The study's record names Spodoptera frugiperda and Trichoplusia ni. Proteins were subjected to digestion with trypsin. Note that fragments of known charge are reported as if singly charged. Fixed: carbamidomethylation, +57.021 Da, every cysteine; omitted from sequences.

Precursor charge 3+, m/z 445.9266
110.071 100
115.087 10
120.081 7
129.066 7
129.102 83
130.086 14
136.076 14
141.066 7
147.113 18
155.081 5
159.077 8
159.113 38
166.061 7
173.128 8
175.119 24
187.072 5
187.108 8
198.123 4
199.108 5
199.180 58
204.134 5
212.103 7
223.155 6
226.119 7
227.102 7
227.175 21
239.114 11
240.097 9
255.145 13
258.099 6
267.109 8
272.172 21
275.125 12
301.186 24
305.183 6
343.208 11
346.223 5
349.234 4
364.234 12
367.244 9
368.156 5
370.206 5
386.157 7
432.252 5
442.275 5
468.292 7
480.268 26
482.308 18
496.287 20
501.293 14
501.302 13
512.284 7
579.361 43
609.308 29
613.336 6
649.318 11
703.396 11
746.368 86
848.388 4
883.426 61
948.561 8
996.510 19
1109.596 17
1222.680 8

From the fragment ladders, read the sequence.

The precursor, m/z 445.9266 with charge state 3+, has neutral mass 1334.758 Da.

y-ion series, C-terminus onward, starting at 19.018 (water plus a proton):
y1 175.119: +156.101 = R
y2 272.172: +97.053 = P
y3 343.208: +71.036 = A
y4 480.268: +137.060 = H
y5 609.308: +129.040 = E
y6 746.368: +137.060 = H
y7 883.426: +137.058 = H
y8 996.510: +113.084 = L/I
y9 1109.596: +113.086 = L/I
y10 1222.680: +113.084 = L/I
Subtract the last y ion from the whole peptide (MH+): 113.09 = L/I

The matched peptide reads LLLLHHEHAPR and has a calculated mass of 1334.757 Da. The steps do not tell L from I, so the letters chosen there are not shown by the ladders.

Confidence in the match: 99%
Annotated peaks: 110.071 -> immonium H; 175.119 -> y1; 199.180 -> a2; 227.175 -> b2; 239.114 -> int(HE-CO); 255.145 -> y2-NH3; 267.109 -> int(HE); 272.172 -> y2; 275.125 -> int(HH); 343.208 -> y3; 364.234 -> b6++; 480.268 -> y4; 501.293 -> int(LLHH); 609.308 -> y5; 746.368 -> y6; 883.426 -> y7; 996.510 -> y8; 1109.596 -> y9; 1222.680 -> y10